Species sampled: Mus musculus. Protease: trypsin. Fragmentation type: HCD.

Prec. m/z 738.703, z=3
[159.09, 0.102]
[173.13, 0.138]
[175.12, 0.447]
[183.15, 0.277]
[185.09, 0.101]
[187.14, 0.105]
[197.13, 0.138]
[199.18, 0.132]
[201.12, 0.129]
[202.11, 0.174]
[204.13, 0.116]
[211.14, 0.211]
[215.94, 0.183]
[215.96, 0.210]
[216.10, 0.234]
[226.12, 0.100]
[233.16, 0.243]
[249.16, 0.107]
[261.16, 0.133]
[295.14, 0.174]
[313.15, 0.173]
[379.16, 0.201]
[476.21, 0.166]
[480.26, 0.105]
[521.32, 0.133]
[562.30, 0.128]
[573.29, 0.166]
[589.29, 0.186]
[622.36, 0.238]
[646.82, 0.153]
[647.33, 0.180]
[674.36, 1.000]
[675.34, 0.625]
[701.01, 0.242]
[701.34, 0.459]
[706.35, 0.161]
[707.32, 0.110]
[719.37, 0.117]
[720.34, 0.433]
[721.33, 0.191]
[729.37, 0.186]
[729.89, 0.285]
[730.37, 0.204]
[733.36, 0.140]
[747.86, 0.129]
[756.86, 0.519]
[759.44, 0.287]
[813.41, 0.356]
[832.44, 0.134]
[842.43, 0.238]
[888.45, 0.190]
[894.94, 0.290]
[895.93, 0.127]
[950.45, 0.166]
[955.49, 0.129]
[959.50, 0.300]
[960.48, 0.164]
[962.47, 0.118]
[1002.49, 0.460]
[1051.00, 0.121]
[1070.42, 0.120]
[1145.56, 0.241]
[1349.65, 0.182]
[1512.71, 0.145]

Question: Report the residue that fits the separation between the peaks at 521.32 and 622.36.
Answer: The observed gap, 101.04, agrees with the residue mass of threonine (T), 101.05.

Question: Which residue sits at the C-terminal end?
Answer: R, arginine.

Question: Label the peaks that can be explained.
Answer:
- 175.12: y1 +R
- 521.32: y4 +AFK
- 261.16: y4(2+)
- 622.36: y5 +T
- 759.44: y6 +H
- 959.50: y8 +AE
- 480.26: y8(2+)
- 1145.56: y10 +GE
- 573.29: y10(2+)
- 646.82: y11(2+) +F
- 1349.65: y12 +G
- 675.34: y12(2+)
- 1512.71: y13 +Y
- 756.86: y13(2+)
- 813.41: y14(2+) +L
- 894.94: y15(2+) +Y
- 1002.49: y17(2+) +SQ
- 1051.00: y18(2+) +P
- 701.01: y18(3+)
- 211.14: b2 +LP
- 589.29: b5 +SQY
- 747.86: y13-18(2+)
- 950.45: y16-17(2+)
- 183.15: a2
- 185.09: internal PS
- 216.10: internal SQ
- 295.14: internal PSQ-18
- 313.15: internal PSQ
- 379.16: internal SQY
- 476.21: internal PSQY
- 647.33: y11(2+) M+1
- 701.34: y18(3+) M+1

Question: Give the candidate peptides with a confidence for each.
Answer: LPSQYLYGFGEAEHTAFKR [0.99]